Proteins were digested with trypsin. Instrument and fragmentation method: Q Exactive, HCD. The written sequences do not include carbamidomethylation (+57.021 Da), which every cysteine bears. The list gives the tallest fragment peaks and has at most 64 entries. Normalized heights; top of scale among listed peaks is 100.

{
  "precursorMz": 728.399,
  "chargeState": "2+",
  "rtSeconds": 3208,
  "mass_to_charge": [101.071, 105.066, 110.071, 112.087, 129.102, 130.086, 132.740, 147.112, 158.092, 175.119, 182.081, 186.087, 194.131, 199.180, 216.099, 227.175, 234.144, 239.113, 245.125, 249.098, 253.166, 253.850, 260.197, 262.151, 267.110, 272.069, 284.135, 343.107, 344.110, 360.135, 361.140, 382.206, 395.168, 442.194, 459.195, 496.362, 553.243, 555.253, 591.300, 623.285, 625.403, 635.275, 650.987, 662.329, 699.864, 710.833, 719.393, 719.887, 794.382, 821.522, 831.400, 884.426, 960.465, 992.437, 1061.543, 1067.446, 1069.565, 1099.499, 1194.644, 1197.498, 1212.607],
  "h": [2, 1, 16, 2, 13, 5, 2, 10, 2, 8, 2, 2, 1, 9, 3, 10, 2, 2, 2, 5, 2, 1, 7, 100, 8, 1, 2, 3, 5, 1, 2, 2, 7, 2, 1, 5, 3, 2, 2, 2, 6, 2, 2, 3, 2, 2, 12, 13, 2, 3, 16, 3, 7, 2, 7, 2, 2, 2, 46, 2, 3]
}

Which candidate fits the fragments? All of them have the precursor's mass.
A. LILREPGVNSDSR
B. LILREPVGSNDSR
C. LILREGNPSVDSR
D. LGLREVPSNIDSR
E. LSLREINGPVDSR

B - LILREPVGSNDSR.

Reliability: 99%
What each peak is:
112.087 → imm R-NH3
158.092 → y1-NH3
175.119 → y1
199.180 → a2
227.175 → b2
245.125 → y2-NH3
262.151 → y2
496.362 → b4
625.403 → b5
635.275 → y6
719.393 → parent-H2O++
719.887 → parent-NH3++
821.522 → b7
831.400 → y8
1194.644 → b11
1212.607 → y11-NH3